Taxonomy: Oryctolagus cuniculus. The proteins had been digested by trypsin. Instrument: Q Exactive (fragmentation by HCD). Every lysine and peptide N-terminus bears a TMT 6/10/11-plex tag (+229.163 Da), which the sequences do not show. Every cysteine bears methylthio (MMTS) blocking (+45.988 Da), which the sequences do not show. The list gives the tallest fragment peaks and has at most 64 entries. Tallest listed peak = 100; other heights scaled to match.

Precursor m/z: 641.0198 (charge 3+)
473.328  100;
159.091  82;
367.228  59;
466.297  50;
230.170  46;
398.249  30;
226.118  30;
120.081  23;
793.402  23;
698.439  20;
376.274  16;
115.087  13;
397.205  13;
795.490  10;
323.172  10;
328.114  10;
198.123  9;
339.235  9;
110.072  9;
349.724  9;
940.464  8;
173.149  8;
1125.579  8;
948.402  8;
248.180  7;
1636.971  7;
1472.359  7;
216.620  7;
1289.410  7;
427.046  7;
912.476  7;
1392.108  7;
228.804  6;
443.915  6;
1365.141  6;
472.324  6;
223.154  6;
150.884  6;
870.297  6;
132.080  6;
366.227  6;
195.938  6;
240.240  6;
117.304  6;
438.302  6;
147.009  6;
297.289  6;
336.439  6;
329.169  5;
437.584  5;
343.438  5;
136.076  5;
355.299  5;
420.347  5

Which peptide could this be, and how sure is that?
HVPDDFWPPQPK
Confidence: 99%

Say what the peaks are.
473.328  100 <y2+>;
159.091  82 <immonium W>;
367.228  59 <b1+>;
466.297  50 <b2+>;
230.170  46 <tag ion>;
398.249  30 <y5++>;
226.118  30 <int(PQ)>;
120.081  23 <immonium F>;
793.402  23 <b5+>;
698.439  20 <y4+>;
376.274  16 <y1+>;
115.087  13 <unknown>;
397.205  13 <b5++>;
795.490  10 <y5+>;
323.172  10 <int(PPQ)>;
328.114  10 <int(PDD)>;
198.123  9 <int(PQ-CO)>;
339.235  9 <a1+>;
110.072  9 <immonium H>;
349.724  9 <y4++>;
940.464  8 <b6+>;
173.149  8 <unknown>;
1125.579  8 <unknown>;
948.402  8 <unknown>;
248.180  7 <unknown>;
1636.971  7 <unknown>;
1472.359  7 <unknown>;
216.620  7 <unknown>;
1289.410  7 <unknown>;
427.046  7 <unknown>;
912.476  7 <a6+>;
1392.108  7 <unknown>;
228.804  6 <unknown>;
443.915  6 <unknown>;
1365.141  6 <unknown>;
472.324  6 <unknown>;
223.154  6 <unknown>;
150.884  6 <unknown>;
870.297  6 <unknown>;
132.080  6 <unknown>;
366.227  6 <unknown>;
195.938  6 <unknown>;
240.240  6 <unknown>;
117.304  6 <unknown>;
438.302  6 <a2+>;
147.009  6 <unknown>;
297.289  6 <unknown>;
336.439  6 <unknown>;
329.169  5 <unknown>;
437.584  5 <unknown>;
343.438  5 <unknown>;
136.076  5 <unknown>;
355.299  5 <unknown>;
420.347  5 <unknown>

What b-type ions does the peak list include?
b1, b2, b5 and b6.